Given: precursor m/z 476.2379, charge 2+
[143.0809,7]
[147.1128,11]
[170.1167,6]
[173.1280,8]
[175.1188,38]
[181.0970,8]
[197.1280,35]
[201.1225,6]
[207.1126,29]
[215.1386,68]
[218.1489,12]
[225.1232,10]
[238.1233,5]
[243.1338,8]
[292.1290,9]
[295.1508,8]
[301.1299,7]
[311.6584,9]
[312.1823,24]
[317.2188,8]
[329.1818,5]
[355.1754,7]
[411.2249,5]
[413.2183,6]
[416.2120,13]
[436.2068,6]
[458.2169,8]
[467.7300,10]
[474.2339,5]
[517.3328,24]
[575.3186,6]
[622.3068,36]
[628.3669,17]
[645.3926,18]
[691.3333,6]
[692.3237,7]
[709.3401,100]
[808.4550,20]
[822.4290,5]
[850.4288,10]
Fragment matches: {"175.12": "y1 +R", "312.18": "y2 +H", "622.31": "y4 +FY", "311.66": "y4++", "709.34": "y5 +S", "355.18": "y5++", "822.43": "y6 +L", "243.13": "b2 +EL", "295.15": "y2-NH3", "458.22": "y3-NH3", "691.33": "y5-H2O", "692.32": "y5-NH3", "225.12": "b2-H2O", "215.14": "a2", "467.73": "parent-NH3++", "173.13": "int(LS-CO)", "201.12": "int(LS)", "301.13": "int(YH)"}
Best match: ELSFYHR [98%]
Modifications: none
Explained intensity: 58%
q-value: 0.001
Species: Bdellovibrio bacteriovorus
Measured neutral mass: 950.461 Da

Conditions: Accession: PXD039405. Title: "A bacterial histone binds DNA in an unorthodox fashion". Proteolysis was carried out with trypsin. Fragmentation method: HCD.